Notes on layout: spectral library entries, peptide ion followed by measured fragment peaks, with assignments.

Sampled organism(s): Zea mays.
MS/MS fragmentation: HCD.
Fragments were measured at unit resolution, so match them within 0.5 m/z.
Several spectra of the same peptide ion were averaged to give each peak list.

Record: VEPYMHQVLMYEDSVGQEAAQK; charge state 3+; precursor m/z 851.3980
• m/z 129.3; ab 39
• m/z 130.2; ab 21
• m/z 136.0; ab 61; ann immonium Y
• m/z 147.1; ab 29; ann y1
• m/z 175.1; ab 21
• m/z 185.2; ab 24
• m/z 201.2; ab 39; ann a2
• m/z 229.2; ab 20; ann b2
• m/z 258.2; ab 21; ann y2-NH3
• m/z 346.3; ab 21; ann y3
• m/z 417.3; ab 22; ann y4
• m/z 468.4; ab 17
• m/z 546.4; ab 17; ann y5
• m/z 657.5; ab 28; ann y6-NH3
• m/z 731.5; ab 100; ann y7
• m/z 732.4; ab 30; ann y7 iso1
• m/z 736.5; ab 17
• m/z 742.4; ab 16
• m/z 756.5; ab 25
• m/z 757.4; ab 21
• m/z 830.6; ab 18; ann y8
• m/z 865.5; ab 20
• m/z 866.5; ab 22
• m/z 869.5; ab 35
• m/z 886.7; ab 17
• m/z 889.7; ab 17; ann y16-H2O++
• m/z 917.6; ab 40; ann y9
• m/z 979.7; ab 21
• m/z 984.6; ab 20; ann b8
• m/z 1000.6; ab 27
• m/z 1032.5; ab 39; ann y10
• m/z 1033.6; ab 19; ann y10 iso1
• m/z 1097.7; ab 24; ann b9
• m/z 1131.6; ab 16
• m/z 1142.4; ab 19
• m/z 1143.4; ab 24
• m/z 1162.8; ab 28; ann y20++
• m/z 1228.7; ab 29; ann b10
• m/z 1229.7; ab 17; ann b10 iso1
• m/z 1324.8; ab 17; ann y12
Confidence: 0.99